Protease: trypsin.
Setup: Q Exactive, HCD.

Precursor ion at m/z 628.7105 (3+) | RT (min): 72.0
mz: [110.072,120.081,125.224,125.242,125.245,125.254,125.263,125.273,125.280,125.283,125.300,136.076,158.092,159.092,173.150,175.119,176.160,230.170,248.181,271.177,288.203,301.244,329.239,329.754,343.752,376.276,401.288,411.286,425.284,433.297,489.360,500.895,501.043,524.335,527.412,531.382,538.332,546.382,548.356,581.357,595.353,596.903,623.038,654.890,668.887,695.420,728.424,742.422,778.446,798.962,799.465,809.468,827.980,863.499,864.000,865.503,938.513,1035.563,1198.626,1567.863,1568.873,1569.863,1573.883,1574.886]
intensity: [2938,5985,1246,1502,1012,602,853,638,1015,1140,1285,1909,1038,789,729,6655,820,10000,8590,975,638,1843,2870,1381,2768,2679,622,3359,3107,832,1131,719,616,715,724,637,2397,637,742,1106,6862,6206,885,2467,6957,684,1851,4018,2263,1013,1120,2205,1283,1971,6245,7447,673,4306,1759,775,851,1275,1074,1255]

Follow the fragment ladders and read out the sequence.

The precursor m/z of 628.7105 at charge 3+ translates to a neutral mass of 1883.110 Da.

y series read C-terminus first; origin at water plus a proton (19.018):
y1 175.119: +156.101 = R
y2 288.203: +113.084 = L/I
y3 401.288: +113.085 = L/I
y4 548.356: +147.068 = F
y5 695.420: +147.064 = F
y6 809.468: +114.048 = N
y7 938.513: +129.045 = E
y8 1035.563: +97.050 = P
y9 1198.626: +163.063 = Y
Whole peptide (MH+) minus the last y ion: 685.49 = a gap consistent with K(+229.16) + V, after taking off the terminal +229.16

Putting the steps together: [685.49 Da]YPENFFLLR. This is not a full sequence. L is written for L/I.

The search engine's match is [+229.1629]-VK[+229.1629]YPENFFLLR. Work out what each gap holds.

Gap 685.49 -> [+229.1629]-VK[+229.1629] (685.489)
Its calculated mass is 1883.107 Da, and the precursor gives 1883.110.

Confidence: high, 99%
Peak annotations: 120.081 imm. F; 136.076 imm. Y; 158.092 y1-NH3+; 175.119 y1+; 230.170 cleaved tag; 271.177 y2-NH3+; 288.203 y2+; 301.244 a1+; 329.239 b1+; 343.752 b2++; 401.288 y3+; 425.284 b3++; 538.332 b5++; 548.356 y4+; 595.353 b6++; 623.038 precursor-NH3+++; 668.887 b7++; 695.420 y5+; 742.422 b8++; 778.446 y10++; 798.962 b9++; 799.465 b9++ M+1; 809.468 y6+; 938.513 y7+; 1035.563 y8+; 1198.626 y9+